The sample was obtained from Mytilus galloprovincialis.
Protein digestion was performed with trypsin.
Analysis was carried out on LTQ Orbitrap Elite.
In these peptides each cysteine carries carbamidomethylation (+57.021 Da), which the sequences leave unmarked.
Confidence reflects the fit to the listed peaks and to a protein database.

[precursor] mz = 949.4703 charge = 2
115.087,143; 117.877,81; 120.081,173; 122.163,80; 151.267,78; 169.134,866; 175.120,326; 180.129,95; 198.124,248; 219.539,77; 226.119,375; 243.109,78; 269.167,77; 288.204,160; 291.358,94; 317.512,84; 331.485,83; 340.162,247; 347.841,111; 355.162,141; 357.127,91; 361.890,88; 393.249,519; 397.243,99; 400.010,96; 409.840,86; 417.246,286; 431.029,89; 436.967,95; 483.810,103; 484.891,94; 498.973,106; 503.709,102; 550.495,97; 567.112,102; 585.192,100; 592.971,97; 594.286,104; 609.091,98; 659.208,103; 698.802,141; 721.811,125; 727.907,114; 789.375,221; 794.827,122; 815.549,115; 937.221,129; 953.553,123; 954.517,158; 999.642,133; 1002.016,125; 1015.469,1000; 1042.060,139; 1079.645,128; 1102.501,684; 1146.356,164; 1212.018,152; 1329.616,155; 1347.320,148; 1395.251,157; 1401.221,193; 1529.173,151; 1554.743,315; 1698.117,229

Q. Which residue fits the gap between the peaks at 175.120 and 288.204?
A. The observed gap, 113.084, agrees with the residue mass of leucine or isoleucine (L/I), 113.084.

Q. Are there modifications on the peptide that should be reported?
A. No, none to report.

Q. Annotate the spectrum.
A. y1 +R 175.120; y2 +L 288.204; y3 +E 417.246; y6 +QED 789.375; y8 +PE 1015.469; y9 +S 1102.501; y13 1554.743; a2 169.134; internal PQN 340.162; internal PEQ 355.162; immonium F 120.081

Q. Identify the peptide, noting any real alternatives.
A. PVFPQNLSPEQEDELR, very high

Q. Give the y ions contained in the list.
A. y1, y2, y3, y6, y8, y9 and y13.

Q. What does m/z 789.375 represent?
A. Assignment for m/z 789.375: y6, i.e. the last 6 residues (QEDELR), charge 1+.

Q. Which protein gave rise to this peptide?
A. Fructose-bisphosphate aldolase (MGAL_10B028849, A0A8B6BVI8), residues 4 to 19.